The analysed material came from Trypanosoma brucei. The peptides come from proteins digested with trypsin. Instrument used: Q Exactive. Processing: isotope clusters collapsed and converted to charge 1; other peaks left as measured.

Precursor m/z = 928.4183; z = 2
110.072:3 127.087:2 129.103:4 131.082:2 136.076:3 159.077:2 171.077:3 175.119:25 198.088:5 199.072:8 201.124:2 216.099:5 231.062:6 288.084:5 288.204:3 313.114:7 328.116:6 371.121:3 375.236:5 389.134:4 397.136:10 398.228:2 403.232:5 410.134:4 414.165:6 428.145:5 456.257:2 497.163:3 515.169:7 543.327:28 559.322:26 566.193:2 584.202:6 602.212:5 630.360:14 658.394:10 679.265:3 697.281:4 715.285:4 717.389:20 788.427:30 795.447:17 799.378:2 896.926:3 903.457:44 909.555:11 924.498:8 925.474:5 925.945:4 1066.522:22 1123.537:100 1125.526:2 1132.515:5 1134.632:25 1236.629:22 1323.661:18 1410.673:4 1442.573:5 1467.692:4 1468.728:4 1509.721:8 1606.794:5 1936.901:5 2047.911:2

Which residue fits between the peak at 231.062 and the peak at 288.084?
Gap 57.022: glycine (G), residue mass 57.021.

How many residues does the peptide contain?
19 residues.

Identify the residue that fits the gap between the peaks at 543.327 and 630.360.
Subtraction gives 87.033, which matches the residue mass of serine (S) (87.032).

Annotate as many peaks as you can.
175.12 = y1 +R; 288.20 = y2 +L; 375.24 = y3 +S; 543.33 = y5 +PA; 630.36 = y6 +S; 717.39 = y7 +S; 788.43 = y8 +A; 903.46 = y9 +D; 1066.52 = y10 +Y; 1123.54 = y11 +G; 1236.63 = y12 +L; 1323.66 = y13 +S; 231.06 = b2 +DD; 288.08 = b3 +G; 389.13 = b4 +T; 371.12 = b4-H2O; 428.15 = b5-H2O; 515.17 = b6-H2O; 602.21 = b7-H2O; 715.29 = b8-H2O; 131.08 = GT-CO internal; 159.08 = GT internal; 198.09 = GTG-H2O internal; 201.12 = SL internal; 216.10 = GTG internal; 136.08 = Y immonium

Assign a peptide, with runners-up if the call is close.
DDGTGSSLGYDASSPASLR, probability 99%

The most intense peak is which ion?
m/z 1123.537 is y11: the last 11 residues (GYDASSPASLR), charge 1+.

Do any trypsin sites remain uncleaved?
The peptide contains none.

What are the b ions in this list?
b2, b3 and b4.

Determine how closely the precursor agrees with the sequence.
Calc. m/z 928.4189, error -0.6 ppm.